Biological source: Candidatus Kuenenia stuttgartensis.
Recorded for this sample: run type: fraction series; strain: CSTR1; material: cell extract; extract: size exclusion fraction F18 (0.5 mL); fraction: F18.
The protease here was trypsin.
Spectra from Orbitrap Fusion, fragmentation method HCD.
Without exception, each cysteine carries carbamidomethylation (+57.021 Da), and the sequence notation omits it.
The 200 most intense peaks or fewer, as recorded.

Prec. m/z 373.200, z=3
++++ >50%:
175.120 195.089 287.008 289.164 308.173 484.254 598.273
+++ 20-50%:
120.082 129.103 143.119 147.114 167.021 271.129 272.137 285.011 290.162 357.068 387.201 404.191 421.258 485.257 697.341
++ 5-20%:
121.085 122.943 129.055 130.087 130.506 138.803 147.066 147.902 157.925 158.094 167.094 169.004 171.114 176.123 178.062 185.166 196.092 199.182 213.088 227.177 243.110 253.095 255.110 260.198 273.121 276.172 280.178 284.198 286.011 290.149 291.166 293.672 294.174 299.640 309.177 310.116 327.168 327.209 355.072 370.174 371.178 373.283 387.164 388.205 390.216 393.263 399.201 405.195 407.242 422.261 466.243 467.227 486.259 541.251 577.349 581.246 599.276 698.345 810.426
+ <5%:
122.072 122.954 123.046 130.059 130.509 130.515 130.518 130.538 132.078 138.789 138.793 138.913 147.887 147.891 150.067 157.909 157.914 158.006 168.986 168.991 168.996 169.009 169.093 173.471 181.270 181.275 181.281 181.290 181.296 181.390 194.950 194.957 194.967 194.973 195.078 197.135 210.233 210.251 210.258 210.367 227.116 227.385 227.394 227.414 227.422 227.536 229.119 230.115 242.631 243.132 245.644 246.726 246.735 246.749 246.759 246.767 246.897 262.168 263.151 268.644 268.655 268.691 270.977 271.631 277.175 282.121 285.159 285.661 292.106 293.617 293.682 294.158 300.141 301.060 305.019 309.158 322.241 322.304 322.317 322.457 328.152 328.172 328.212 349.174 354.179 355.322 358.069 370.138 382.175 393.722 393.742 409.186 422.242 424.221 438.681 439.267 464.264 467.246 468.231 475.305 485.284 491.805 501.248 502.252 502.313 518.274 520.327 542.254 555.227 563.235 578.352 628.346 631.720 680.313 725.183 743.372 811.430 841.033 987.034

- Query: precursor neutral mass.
  Neutral mass: 1116.578 Da; formula: (m/z − 1.00728) × 3.

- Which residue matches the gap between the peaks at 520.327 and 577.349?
  Delta = 57.022; match: glycine (G) (residue mass 57.021).

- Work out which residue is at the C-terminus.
  Arginine, written R.

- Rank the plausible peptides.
  HGIIVGHDNR [firm]

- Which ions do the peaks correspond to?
  175.120	y1
289.164	y2
404.191	y3
541.251	y4
271.129	y4^2
598.273	y5
299.640	y5^2
697.341	y6
349.174	y6^2
810.426	y7
195.089	b2
308.173	b3
421.258	b4
520.327	b5
577.349	b6
158.094	y1-17
272.137	y2-17
387.164	y3-17
581.246	y5-17
680.313	y6-17
290.162	b3-18
502.313	b5-18
167.094	a2
280.178	a3
393.263	a4
143.119	int. GI-28
171.114	int. GI
199.182	int. II-28
227.177	int. II
253.095	int. HD
284.198	int. GII
294.158	int. VGH
310.116	int. GHD
407.242	int. IVGH
409.186	int. VGHD
176.123	y1 iso1
196.092	b2 iso1
271.631	y4^2 iso1
291.166	b3-18 iso1
300.141	y5^2 iso1
309.177	b3 iso1
405.195	y3 iso1
422.261	b4 iso1
542.254	y4 iso1
578.352	b6 iso1
599.276	y5 iso1
698.345	y6 iso1
811.430	y7 iso1